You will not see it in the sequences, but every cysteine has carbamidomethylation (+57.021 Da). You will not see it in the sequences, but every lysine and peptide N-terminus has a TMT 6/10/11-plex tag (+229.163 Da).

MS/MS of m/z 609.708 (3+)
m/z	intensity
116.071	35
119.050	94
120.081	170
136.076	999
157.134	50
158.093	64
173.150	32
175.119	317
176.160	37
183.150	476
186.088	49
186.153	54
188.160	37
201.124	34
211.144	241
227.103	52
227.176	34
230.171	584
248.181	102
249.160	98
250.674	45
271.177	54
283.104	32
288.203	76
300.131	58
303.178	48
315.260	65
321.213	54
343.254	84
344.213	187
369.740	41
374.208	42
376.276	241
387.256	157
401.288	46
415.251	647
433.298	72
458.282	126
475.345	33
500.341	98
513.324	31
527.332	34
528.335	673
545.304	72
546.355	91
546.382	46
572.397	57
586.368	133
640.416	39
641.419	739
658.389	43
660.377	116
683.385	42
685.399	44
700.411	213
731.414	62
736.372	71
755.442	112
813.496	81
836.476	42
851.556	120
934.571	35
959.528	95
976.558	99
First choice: NAILPLYLNGQILR
Posterior probability: 99%
Molecular formula: C82[13C]4H144N21[15N]O21
Intensity explained: 71%
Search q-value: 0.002
Protein match: F-ATPase gamma subunit (ATPase, R1DKU4)
Residues: 289-302
Species: Emiliania huxleyi
Neutral mass: 1826.102 Da
Termini: one end was not made by the enzyme
Order taken from the database: P5-L6, G10-Q11
Assigned peaks: 136.076 Y immonium; 641.419 b4+; 528.335 b3+; 415.251 b2+; 230.171 cleaved tag; 183.150 internal LP-CO; 175.119 y1+; 211.144 internal LP; 700.411 y6+; 344.213 b1+; 387.256 a2+; 586.368 y5+; 851.556 b6+; 976.558 y8+; 500.341 a3+; 959.528 y8-NH3+; 813.496 y7+; 288.203 y2+; 158.093 y1-NH3+; 300.131 internal NGQ; 271.177 y2-NH3+; 186.088 internal GQ; 401.288 y3+; 683.385 y6-NH3+; 374.208 internal PLY; 227.176 internal IL

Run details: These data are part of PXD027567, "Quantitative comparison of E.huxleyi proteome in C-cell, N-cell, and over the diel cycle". In terms of species, the sample is from Emiliania huxleyi. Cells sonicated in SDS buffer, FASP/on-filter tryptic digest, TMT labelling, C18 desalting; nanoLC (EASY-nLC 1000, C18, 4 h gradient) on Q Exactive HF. Protein digestion was performed with trypsin. Instrument: Q Exactive HF (fragmentation by HCD).